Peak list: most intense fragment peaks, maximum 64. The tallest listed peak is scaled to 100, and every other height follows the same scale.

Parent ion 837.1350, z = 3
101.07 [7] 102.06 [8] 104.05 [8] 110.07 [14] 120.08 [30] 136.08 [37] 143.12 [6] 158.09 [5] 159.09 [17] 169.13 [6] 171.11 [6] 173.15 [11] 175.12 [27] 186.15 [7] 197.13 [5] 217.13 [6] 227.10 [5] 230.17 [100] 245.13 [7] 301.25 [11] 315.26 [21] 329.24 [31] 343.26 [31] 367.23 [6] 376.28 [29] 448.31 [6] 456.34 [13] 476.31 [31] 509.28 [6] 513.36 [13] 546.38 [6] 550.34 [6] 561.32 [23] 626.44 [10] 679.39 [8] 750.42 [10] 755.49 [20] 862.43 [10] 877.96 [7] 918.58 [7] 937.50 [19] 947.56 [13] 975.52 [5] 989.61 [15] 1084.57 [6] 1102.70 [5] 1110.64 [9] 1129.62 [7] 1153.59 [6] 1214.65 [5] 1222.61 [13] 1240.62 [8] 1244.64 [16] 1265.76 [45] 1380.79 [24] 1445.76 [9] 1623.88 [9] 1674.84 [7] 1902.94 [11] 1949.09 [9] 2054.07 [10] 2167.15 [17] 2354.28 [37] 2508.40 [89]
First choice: [TMT6plex]-IIGLEMGADDYLAK[TMT6plex]PFAAR
Confidence in the match: secure, 99%
Other possibilities: none found
PTMs: a TMT 6/10/11-plex tag on the N-terminus and a TMT 6/10/11-plex tag on K14
Elemental formula: C109[13C]8H187N25[15N]2O31S
Mass error: +0.6 ppm
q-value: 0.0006
Protein's organism: Cupriavidus necator
Measured neutral mass: 2508.383 Da
Stretches of unproven order: G7-D9, P15-A18
Peak labels:
ion	m/z
y1	175.12
y5	561.32
y6	918.58
y7	989.61
y8	1102.70
y9	1265.76
y10	1380.79
y13	1623.88
y14^2	877.96
y17	2054.07
y18	2167.15
b1	343.26
b2	456.34
b3	513.36
b4	626.44
b5	755.49
b9	1129.62
b10	1244.64
b14	1949.09
y1-NH3	158.09
a1	315.26
IG-CO internal	143.12
IG internal	171.11
PF-CO internal	217.13
PF internal	245.13
imm(E)	102.06
imm(M)	104.05
imm(F)	120.08
imm(Y)	136.08
cleaved tag	230.17

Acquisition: Origin (species): Cupriavidus necator H16. Sample details: strain: H16; material: cells. The proteins underwent trypsin digestion. For these measurements the instrument was Q Exactive. Fragment m/z values are singly charged equivalents where a charge could be assigned, and as recorded otherwise.